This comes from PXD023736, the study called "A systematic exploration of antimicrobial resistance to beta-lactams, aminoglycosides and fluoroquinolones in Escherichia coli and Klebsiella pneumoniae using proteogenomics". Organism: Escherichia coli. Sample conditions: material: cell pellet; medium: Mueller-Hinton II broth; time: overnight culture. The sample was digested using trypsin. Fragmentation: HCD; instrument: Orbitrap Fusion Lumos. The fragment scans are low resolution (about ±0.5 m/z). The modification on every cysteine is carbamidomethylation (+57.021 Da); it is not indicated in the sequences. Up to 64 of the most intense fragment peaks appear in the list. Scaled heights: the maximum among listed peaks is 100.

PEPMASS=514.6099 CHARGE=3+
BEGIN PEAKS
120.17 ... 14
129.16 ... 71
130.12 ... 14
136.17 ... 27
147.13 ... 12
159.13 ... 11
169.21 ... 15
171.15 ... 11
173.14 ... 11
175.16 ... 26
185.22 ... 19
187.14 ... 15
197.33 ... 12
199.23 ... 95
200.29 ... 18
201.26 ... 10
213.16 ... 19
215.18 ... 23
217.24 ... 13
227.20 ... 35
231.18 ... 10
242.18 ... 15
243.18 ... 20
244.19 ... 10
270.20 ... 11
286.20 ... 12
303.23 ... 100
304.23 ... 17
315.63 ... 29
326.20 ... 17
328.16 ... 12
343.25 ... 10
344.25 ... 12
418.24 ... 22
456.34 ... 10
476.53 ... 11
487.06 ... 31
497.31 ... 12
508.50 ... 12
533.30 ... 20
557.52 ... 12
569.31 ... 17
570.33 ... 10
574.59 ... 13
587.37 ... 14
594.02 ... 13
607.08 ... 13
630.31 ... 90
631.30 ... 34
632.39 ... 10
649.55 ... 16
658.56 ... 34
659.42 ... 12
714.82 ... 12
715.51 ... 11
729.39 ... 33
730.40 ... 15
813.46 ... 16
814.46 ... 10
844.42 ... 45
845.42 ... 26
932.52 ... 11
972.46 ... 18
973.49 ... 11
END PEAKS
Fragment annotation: y1 = 175.16, y2 = 303.23, y3 = 418.24, y4 = 533.30, y5 = 630.31, y6 = 729.39, y7 = 844.42, y8 = 972.46, y8²⁺ = 487.06, y10²⁺ = 594.02, y11²⁺ = 658.56, y12²⁺ = 714.82, b2 = 227.20, b7 = 813.46, y2-NH3 = 286.20, a2 = 199.23, a3 = 328.16, y5 M+1 = 631.30, y6 M+1 = 730.40, b7 M+1 = 814.46, y7 M+1 = 845.42, y8 M+1 = 973.49
Top hit: LLETLKDVPDDQR (prob. 99%)
Molecular formula: C66H112N18O24 | Theoretical neutral mass: 1540.8097 Da | Source protein: dITP/XTP pyrophosphatase (rdgB, Q8XCU5) | Location: 102-114 | Organism: Escherichia coli